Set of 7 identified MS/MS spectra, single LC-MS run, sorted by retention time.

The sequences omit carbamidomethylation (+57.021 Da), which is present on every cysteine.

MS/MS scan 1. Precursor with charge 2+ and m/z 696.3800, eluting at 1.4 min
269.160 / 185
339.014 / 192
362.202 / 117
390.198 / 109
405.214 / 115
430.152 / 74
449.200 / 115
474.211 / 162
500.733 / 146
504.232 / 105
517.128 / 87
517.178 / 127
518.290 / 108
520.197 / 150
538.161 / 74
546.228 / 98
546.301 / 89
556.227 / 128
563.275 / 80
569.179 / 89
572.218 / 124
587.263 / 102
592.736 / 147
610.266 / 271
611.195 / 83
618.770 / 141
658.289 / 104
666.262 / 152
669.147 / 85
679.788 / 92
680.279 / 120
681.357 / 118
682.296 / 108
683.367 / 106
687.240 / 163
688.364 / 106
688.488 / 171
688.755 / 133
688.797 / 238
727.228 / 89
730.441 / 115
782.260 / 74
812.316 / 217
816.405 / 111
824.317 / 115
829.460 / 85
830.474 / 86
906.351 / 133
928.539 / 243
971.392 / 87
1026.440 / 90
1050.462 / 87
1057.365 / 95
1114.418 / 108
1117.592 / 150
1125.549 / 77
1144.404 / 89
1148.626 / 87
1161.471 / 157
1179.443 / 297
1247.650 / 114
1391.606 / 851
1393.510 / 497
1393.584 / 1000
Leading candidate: DKGYVTPIKDQK
Estimated confidence: 0.90
Assigned peaks:
mz,ion
390.198,y3
518.290,y4
546.301,y9(2+)
563.275,b5
829.460,y7
928.539,y8
1117.592,b10
1148.626,y10

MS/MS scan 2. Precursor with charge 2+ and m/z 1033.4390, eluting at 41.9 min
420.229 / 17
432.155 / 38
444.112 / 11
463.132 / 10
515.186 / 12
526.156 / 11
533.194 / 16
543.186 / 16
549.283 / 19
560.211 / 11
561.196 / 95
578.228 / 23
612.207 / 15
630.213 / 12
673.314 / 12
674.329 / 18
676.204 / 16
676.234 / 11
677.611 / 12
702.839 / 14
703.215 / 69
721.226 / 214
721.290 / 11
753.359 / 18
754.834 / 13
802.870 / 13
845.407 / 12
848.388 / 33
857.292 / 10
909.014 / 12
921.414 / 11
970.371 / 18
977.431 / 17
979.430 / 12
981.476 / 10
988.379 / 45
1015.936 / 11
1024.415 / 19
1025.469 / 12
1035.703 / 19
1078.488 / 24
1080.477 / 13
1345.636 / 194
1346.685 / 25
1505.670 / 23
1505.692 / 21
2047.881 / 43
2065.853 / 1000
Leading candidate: ECGDVCPGITEDNAQCIK
Estimated confidence: 0.90
Assigned peaks:
mz,ion
420.229,y3
432.155,int CGDV
444.112,b4-H2O
543.186,b5-H2O
561.196,b5
673.314,y12(2+)
703.215,b6-H2O
721.226,b6
802.870,y14(2+)
848.388,y7
857.292,b8-H2O
970.371,b9-H2O
977.431,y8
988.379,b9
1024.415,precursor-H2O(2+)
1078.488,y9
1345.636,y12
1505.670,y13
2065.853,precursor

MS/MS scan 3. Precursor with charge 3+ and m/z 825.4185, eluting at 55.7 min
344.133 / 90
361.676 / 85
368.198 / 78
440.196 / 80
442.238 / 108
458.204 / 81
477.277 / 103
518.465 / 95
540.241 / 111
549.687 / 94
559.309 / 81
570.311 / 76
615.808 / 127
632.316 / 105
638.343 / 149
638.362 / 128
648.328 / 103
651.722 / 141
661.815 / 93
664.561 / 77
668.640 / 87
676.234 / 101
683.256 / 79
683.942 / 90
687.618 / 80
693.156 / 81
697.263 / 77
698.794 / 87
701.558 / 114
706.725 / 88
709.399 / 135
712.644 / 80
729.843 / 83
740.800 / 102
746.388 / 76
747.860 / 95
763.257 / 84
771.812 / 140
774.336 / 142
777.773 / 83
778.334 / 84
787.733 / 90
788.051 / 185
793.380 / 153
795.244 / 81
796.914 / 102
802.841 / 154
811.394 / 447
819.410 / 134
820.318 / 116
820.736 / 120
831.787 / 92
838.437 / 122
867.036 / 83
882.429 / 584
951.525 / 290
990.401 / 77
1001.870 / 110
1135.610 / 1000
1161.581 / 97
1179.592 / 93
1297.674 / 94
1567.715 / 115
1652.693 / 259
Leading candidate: LPQADQSAAPSICPSLEAPVHGTK
Estimated confidence: 0.90
Assigned peaks:
mz,ion
442.238,y4
458.204,int PSIC
540.241,int PQADQ
559.309,y11-H2O(2+)
638.362,y6
648.328,y12(2+)
709.399,y7
793.380,b8-H2O
796.914,y15(2+)
811.394,b8
819.410,precursor-H2O(3+)
838.437,y8
882.429,b9
951.525,y9
1135.610,y11
1161.581,b12-H2O
1179.592,b12

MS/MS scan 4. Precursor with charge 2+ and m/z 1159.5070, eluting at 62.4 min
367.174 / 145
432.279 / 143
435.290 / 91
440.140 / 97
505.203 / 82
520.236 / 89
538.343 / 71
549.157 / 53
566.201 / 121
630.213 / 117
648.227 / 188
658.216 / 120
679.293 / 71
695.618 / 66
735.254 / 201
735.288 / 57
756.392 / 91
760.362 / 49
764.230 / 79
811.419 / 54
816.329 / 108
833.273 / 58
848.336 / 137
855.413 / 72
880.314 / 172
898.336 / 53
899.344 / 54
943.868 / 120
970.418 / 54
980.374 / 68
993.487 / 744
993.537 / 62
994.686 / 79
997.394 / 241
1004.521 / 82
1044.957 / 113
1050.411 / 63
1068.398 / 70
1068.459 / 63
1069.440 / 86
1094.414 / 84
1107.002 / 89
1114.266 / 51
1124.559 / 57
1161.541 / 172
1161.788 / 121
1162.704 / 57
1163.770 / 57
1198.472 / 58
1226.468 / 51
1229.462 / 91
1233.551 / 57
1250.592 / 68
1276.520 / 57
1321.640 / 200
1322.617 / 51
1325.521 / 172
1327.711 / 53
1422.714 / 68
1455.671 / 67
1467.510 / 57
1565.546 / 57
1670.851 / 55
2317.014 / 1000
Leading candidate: DGSCEVSYVAQEPGDYEVSVK
Estimated confidence: 0.90
Assigned peaks:
mz,ion
432.279,y4
549.157,b5
630.213,b6-H2O
648.227,b6
735.254,b7
880.314,b8-H2O
898.336,b8
899.344,b8 13C
993.487,y9
997.394,b9
1050.411,b10-H2O
1233.551,y11-NH3
1250.592,y11
1321.640,y12
1325.521,b12

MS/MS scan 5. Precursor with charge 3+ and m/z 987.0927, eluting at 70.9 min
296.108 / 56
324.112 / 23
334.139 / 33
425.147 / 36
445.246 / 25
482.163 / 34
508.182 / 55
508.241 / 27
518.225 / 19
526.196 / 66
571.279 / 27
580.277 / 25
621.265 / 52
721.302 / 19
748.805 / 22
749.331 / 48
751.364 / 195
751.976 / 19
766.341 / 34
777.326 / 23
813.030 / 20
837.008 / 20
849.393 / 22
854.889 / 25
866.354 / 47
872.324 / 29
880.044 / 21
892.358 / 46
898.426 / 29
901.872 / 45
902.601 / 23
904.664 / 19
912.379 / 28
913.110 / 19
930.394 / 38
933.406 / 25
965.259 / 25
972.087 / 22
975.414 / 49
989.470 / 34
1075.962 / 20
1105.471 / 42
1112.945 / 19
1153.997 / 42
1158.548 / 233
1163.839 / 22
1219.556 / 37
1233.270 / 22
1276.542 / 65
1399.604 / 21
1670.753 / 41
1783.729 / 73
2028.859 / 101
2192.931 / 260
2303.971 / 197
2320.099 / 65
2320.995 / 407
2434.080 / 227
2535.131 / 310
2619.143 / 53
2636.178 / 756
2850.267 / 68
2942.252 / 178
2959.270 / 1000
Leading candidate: YCTTLQYSDASSHDTAPYFPFTGDSK
Estimated confidence: 0.90
Assigned peaks:
mz,ion
296.108,a2
425.147,b3
508.182,b4-H2O
518.225,int PFTGD
526.196,b4
621.265,b5-H2O
748.805,b13-H2O(2+)
749.331,b6-H2O
751.364,y7
892.358,b16-H2O(2+)
898.426,y8
912.379,b7-H2O
930.394,b7
1158.548,y10
1783.729,b16-H2O
2192.931,y20
2303.971,y21-NH3
2320.995,y21
2434.080,y22
2535.131,y23
2619.143,y24-NH3
2636.178,y24
2959.270,precursor

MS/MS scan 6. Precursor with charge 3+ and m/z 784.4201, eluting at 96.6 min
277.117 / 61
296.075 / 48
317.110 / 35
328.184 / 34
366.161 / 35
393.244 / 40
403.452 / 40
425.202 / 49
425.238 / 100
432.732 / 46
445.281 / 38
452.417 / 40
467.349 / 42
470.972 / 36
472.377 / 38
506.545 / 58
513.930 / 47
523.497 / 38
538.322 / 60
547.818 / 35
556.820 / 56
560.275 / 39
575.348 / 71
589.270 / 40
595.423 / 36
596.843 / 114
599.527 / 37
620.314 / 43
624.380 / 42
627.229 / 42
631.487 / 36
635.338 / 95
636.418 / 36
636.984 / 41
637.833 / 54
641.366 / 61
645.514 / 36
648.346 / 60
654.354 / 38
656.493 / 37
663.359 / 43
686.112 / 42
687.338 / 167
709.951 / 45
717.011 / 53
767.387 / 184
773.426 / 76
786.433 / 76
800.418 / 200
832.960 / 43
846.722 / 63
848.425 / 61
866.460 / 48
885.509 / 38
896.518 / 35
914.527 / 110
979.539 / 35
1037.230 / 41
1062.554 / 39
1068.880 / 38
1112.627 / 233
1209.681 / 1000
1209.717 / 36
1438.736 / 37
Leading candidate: FEVPDVLINDPPTEPLSLLSR
Estimated confidence: 0.90
Assigned peaks:
mz,ion
277.117,b2
328.184,int DVL
393.244,y7(2+)
425.202,int PPTE
425.238,int PDVL
538.322,int PDVLI
547.818,y10-H2O(2+)
556.820,y10(2+)
575.348,y5
635.338,int PPTEPL
687.338,b6
800.418,b7
832.960,y15(2+)
896.518,y8-H2O
914.527,y8
979.539,y18-H2O(2+)
1112.627,y10
1209.681,y11
1438.736,y13

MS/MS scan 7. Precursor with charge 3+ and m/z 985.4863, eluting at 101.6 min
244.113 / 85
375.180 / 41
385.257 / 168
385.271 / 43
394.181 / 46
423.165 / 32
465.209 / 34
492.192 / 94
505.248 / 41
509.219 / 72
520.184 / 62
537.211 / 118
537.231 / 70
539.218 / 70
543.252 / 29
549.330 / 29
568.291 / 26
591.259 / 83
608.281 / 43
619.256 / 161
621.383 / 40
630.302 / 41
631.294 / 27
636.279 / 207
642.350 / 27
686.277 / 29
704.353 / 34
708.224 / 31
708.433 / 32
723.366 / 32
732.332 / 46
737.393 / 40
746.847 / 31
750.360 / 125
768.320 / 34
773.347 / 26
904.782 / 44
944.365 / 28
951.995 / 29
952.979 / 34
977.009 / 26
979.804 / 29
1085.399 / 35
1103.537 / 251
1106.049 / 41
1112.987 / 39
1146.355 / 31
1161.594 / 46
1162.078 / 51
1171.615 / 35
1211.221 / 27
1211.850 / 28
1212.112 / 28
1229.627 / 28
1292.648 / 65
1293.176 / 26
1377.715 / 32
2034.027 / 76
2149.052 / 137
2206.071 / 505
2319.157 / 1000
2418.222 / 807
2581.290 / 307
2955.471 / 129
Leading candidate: AGNMYVLGDMVNIEASVMQYFHVPLR
Estimated confidence: 0.90
Assigned peaks:
mz,ion
385.257,y3
394.181,int MYV
509.219,a5
520.184,b5-NH3
537.211,b5
608.281,a6
619.256,b6-NH3
621.383,y5
636.279,b6
732.332,b7-NH3
904.782,y23(3+)
951.995,y16(2+)
979.804,precursor-NH3(3+)
1103.537,y19(2+)
2034.027,y17
2149.052,y18
2206.071,y19
2319.157,y20
2418.222,y21
2581.290,y22

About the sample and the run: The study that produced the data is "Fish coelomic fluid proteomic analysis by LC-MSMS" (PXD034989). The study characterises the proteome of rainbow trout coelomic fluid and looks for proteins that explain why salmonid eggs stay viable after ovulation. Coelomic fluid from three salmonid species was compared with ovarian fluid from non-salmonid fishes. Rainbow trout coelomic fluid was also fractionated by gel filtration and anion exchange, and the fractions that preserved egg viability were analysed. Cleaved with trypsin. Spectra were acquired on timsTOF Pro.